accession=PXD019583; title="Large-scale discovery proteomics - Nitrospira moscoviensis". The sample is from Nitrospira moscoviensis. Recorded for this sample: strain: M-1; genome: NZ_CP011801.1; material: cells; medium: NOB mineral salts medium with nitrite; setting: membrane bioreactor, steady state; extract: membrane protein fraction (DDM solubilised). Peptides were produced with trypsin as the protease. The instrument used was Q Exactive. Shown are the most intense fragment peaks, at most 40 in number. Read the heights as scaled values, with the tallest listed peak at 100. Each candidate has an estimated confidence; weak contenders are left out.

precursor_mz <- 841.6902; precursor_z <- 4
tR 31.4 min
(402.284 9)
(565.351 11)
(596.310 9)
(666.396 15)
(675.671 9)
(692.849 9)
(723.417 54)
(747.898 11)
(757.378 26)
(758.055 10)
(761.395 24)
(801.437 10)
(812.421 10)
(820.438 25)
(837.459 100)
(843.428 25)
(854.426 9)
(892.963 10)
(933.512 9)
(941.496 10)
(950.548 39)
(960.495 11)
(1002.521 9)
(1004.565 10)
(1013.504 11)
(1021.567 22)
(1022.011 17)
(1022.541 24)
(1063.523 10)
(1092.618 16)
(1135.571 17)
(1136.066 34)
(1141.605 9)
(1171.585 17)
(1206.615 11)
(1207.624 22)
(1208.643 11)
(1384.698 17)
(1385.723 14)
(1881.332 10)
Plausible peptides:
1) (-17.03)-QAVPLHREQVGWHYTNSGIDAALNGTYRVK (prob. 0.90)
Mods: cyclisation to pyroglutamate on the N-terminus
Theoretical neutral mass: 3362.6909 Da
Precursor mass error: +12.1 ppm
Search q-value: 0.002
Source protein: Putative Nitrite oxidoreductase, alpha subunit (NITMOv2_4028, A0A0K2GIJ0)
Residues: 441-470
Fragment ions: {"837.459": "y7", "723.417": "y6", "950.548": "y8", "820.438": "y7-NH3", "761.395": "b13++", "1207.624": "y11", "1021.567": "y9", "1384.698": "b12", "1092.618": "y10", "666.396": "y5", "1013.504": "b18-H2O++", "565.351": "y4", "1004.565": "y9-NH3", "1141.605": "b10", "933.512": "y8-NH3", "402.284": "y3", "692.849": "b12++"}